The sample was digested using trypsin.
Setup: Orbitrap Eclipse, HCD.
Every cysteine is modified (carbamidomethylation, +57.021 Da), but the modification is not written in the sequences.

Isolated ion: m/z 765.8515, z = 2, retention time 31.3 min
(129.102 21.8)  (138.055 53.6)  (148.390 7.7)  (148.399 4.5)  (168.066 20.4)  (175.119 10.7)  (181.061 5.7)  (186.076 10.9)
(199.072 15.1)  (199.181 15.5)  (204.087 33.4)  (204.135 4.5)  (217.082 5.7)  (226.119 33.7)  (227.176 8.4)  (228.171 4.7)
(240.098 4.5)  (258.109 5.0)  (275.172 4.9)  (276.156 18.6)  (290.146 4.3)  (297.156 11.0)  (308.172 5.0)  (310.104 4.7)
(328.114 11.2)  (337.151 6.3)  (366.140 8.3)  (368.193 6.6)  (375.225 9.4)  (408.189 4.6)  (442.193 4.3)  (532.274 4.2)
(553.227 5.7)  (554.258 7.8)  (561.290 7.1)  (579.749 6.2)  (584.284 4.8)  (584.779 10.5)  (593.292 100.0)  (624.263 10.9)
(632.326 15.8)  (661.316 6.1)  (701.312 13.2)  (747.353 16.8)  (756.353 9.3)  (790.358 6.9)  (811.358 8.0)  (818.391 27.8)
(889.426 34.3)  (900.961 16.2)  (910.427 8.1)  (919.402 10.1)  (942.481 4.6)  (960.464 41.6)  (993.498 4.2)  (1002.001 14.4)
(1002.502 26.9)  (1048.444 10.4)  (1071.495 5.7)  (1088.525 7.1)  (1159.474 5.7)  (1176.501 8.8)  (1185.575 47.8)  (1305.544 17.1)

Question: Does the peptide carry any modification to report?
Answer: No, none to report.

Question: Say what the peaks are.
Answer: 593.29 -> y12++, 1185.58 -> y12, 960.46 -> y10, 889.43 -> y9, 226.12 -> internal PQ, 818.39 -> y8, 276.16 -> y2, 747.35 -> y7, 632.33 -> y6, 199.07 -> b2-H2O, 328.11 -> b3-H2O, 297.16 -> internal PQA, 624.26 -> b6-H2O, 584.78 -> y12-NH3++, 375.23 -> y3, 554.26 -> internal PQAAAD, 1088.53 -> y11, 561.29 -> y5, 368.19 -> internal PQAA, 217.08 -> b2, 553.23 -> b5-H2O, 1071.50 -> y11-NH3, 258.11 -> internal AAD, 584.28 -> y12-H2O++, 228.17 -> internal VK, 442.19 -> internal SEPQ

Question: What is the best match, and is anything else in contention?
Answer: ESEPQAAADAGEVKE - very strong, 99%

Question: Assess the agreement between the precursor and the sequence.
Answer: From the calculated m/z, 765.8495, an error of +2.5 ppm follows.